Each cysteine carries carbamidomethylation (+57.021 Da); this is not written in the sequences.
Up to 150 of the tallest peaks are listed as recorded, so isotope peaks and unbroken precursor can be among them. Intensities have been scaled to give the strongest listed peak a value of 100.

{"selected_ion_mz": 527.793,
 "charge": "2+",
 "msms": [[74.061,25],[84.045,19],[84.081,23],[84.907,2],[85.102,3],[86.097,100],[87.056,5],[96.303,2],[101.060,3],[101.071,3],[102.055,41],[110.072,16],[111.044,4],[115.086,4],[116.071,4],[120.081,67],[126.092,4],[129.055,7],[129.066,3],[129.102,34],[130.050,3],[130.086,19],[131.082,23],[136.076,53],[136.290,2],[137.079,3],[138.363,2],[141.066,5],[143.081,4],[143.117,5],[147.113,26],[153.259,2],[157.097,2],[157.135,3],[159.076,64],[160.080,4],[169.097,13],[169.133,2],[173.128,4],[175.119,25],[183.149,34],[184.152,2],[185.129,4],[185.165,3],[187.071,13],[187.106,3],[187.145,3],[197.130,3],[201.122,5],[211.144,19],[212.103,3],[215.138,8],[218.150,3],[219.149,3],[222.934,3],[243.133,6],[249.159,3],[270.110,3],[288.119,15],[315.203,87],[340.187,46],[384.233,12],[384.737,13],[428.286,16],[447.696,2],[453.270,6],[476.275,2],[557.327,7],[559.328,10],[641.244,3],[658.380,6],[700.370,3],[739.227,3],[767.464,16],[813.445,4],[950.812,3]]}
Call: TGEPIEIPAK (near certain)
Elemental formula: C47H79N11O16 | Theoretical neutral mass: 1053.5706 Da | Share of listed intensity explained: 69% | Cleavages seen: 7 of 9
Peak annotations: 74.061 is a_1 | 84.045 is immonium E-18 | 84.081 is immonium K-17 | 86.097 is immonium L/I | 102.055 is immonium E | 129.102 is y_1-18 | 130.086 is y_1-17 | 131.082 is a_2 | 141.066 is b_2-18 | 147.113 is y_1 | 159.076 is b_2 | 160.080 is b_2 isotope | 169.097 is int PA | 183.149 is int PI-28 | 184.152 is int PI-28 isotope | 187.071 is int GE | 201.122 is y_2-17 | 211.144 is int PI | 215.138 is int IE-28 | 218.150 is y_2 | 243.133 is int IE | 270.110 is b_3-18 | 288.119 is b_3 | 315.203 is y_3 | 340.187 is int EPI | 384.233 is y_7^2+ | 428.286 is y_4 | 453.270 is int PIEI | 557.327 is y_5 | 767.464 is y_7

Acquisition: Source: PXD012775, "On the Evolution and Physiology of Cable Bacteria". Material from Candidatus Electronema was analysed. Sediment bead-beaten in Tris buffer; supernatant aliquots lyophilized, treated with 0–100% formic acid, SDS-PAGE with 8 M urea loading buffer, in-gel digestion; label-free nanoLC-MS/MS (Ultimate3000, Q Exactive, HCD); searched against Ca. Electronema GS draft genome. Conditions of this sample: material: freshwater sediment enrichment lysate. Protease for the digest: trypsin. Measurements were performed with Q Exactive as the instrument. Where isotope peaks gave a fragment's charge, it was converted to its singly charged m/z.